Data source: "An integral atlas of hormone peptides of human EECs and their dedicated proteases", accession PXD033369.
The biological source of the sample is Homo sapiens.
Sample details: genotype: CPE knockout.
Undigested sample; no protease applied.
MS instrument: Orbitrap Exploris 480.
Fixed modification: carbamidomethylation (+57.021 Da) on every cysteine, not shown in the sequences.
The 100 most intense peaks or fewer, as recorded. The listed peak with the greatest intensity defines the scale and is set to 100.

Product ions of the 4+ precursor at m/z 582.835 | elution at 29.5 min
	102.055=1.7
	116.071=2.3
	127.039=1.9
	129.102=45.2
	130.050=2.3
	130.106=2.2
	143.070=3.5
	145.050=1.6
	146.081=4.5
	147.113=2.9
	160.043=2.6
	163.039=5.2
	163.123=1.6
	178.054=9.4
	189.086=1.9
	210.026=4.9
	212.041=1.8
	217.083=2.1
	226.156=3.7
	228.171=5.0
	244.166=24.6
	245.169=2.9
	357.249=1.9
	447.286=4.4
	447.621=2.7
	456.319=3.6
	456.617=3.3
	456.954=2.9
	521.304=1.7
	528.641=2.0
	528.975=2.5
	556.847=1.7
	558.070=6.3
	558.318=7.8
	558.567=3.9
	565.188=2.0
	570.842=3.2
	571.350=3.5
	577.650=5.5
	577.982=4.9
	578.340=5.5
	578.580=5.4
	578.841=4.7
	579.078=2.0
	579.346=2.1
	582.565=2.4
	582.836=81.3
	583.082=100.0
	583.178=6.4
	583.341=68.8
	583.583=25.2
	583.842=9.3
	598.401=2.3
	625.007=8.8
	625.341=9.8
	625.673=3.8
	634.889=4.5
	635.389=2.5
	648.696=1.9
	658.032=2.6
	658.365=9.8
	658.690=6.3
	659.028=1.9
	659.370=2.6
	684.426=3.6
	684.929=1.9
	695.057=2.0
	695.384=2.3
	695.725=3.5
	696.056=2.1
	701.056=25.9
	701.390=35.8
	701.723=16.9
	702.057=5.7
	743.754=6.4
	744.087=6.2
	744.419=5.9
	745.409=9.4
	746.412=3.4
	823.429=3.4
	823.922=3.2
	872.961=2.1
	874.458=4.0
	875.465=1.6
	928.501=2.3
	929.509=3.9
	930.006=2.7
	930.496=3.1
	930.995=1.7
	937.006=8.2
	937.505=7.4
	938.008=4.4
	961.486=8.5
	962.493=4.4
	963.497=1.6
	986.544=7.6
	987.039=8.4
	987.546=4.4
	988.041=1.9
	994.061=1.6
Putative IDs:
* VKKIETRDGKLVSESSDVLPK | 0.99
Mods: none
Explained intensity: 72%
Cleavages seen: 13 of 20
Protein match: Keratin, type II cytoskeletal 8 (KRT8, P05787)
Location: 463-483
Species: Homo sapiens
Measured neutral mass: 2327.311 Da
Residues whose order the peaks leave open: K3-E5, T6-K10
Fragment matches:
147.113  y1
244.166  y2
357.249  y3
456.319  y4
571.350  y5
745.409  y7
874.458  y8
961.486  y9
577.650  y16^3
701.056  y19^3
743.754  y20^3
558.070  y20^4
228.171  b2
598.401  b5
578.340  b10^2
634.889  b11^2
684.426  b12^2
456.617  b12^3
528.641  b14^3
937.006  b17^2
625.007  b17^3
986.544  b18^2
658.032  b18^3
695.725  b19^3
129.102  y1-18
226.156  y2-18
928.501  b17-17^2
578.580  p-17^4
582.836  p^4
189.086  SE-28 internal
217.083  SE internal
102.055  imm E
130.106  y1-18 iso1
245.169  y2 iso1
456.954  b12^3 iso1
528.975  b14^3 iso1
558.318  y20^4 iso1
558.567  y20^4 iso2
577.982  y16^3 iso1
578.841  b10^2 iso1
579.346  b10^2 iso2
583.082  p^4 iso1
625.341  b17^3 iso1
625.673  b17^3 iso2
635.389  b11^2 iso1
684.929  b12^2 iso1
696.056  b19^3 iso1
701.390  y19^3 iso1
701.723  y19^3 iso2
702.057  y19^3 iso3
744.087  y20^3 iso1
744.419  y20^3 iso2
746.412  y7 iso1
875.465  y8 iso1
937.505  b17^2 iso1
938.008  b17^2 iso2
962.493  y9 iso1
963.497  y9 iso2
987.039  b18^2 iso1
987.546  b18^2 iso2
988.041  b18^2 iso3